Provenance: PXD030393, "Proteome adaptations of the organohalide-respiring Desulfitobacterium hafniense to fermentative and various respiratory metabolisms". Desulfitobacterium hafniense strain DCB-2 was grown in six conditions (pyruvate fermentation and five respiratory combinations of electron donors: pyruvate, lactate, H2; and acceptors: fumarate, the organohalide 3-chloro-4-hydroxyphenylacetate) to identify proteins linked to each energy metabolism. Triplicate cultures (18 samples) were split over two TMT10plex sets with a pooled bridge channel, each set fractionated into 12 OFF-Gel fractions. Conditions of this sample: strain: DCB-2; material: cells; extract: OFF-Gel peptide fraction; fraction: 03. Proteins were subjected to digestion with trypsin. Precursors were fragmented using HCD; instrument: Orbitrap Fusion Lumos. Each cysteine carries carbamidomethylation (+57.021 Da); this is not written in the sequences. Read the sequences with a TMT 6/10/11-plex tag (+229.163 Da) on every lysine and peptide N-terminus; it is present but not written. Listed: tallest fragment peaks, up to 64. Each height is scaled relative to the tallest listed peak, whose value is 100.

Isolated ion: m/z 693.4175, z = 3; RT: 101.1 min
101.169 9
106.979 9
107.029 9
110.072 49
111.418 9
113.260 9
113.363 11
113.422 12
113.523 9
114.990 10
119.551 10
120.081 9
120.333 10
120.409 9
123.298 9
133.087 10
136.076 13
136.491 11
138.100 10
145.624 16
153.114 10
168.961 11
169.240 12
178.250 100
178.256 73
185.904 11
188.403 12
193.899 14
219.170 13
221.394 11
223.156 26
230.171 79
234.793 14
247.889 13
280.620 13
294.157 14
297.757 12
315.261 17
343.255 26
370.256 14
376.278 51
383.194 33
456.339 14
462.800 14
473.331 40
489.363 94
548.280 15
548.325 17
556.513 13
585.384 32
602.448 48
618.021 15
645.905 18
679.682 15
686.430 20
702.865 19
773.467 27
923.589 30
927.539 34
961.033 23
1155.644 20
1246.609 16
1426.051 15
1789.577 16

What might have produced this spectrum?
ILETSPGIDPSHILK - 99%

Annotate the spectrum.
y(1) = 376.278, y(2) = 489.363, y(3) = 602.448, y(4)^2+ = 370.256, y(6) = 923.589, b(1) = 343.255, b(2) = 456.339, b(3) = 585.384, b(4) = 686.430, b(5) = 773.467, b(7) = 927.539, b(9) = 1155.644, a(1) = 315.261, internal PGID = 383.194, internal PSHIL = 548.325, imm H = 110.072, whole tag = 230.171

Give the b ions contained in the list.
b1, b2, b3, b4, b5, b7 and b9.

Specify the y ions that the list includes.
y1, y2, y3, y4 and y6.

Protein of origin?
DNA mismatch repair protein MutS (mutS, Q24X61), residues 237 to 251.